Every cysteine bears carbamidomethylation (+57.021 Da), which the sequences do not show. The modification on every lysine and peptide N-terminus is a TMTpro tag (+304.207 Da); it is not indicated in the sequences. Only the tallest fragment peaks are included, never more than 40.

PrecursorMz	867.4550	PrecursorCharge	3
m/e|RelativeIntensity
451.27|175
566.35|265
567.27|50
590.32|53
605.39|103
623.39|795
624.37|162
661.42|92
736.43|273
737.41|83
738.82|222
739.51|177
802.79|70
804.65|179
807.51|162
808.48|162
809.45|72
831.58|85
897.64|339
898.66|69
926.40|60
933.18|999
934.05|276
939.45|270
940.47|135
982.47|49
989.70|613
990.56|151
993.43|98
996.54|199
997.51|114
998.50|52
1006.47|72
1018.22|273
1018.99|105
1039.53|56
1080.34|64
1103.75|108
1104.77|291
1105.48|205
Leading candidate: N[+0.9840]GIAFMGPPSQAMWALGDK
Estimated probability: 95%
Elemental formula: C105[13C]14H184N24[15N]4O32S2; Error: +0.3 ppm; Bond coverage: 12 of 18; Taxon: Homo sapiens; Observed mass: 2599.343 Da; Residues the ladder does not order: N1-I3, P8-A12
Annotated peaks: y1 = 451.27 | y2 = 566.35 | y2 M+1 = 567.27 | b3 = 590.32 | y3-H2O = 605.39 | y3 = 623.39 | y3 M+1 = 624.37 | b4 = 661.42 | y4 = 736.43 | y4 M+1 = 737.41 | b12 2+ = 738.82 | y12 2+ = 802.79 | b13 2+ = 804.65 | y5 = 807.51 | b5 = 808.48 | b5 M+1 = 809.45 | y13 2+ = 831.58 | b14 2+ = 897.64 | b15 2+ = 933.18 | b6 = 939.45 | b6 M+1 = 940.47 | b16 2+ = 989.70 | y6 = 993.43 | b7 = 996.54 | b7 M+1 = 997.51 | b17 2+ = 1018.22

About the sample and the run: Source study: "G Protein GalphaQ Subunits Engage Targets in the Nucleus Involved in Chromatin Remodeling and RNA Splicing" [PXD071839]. Origin (species): Homo sapiens. Sample conditions: strain: HEK293A; material: cells; extract: streptavidin pulldown of biotinylated proteins; multiplexed conditions: Galphaq(Q209L)-TurboID, Galphaq(wild type)-TurboID, TurboID-CaaX control. The protease used was trypsin. Fragment spectra were generated by CID and measured on Orbitrap Fusion. Fragment m/z values are accurate only to about 0.5.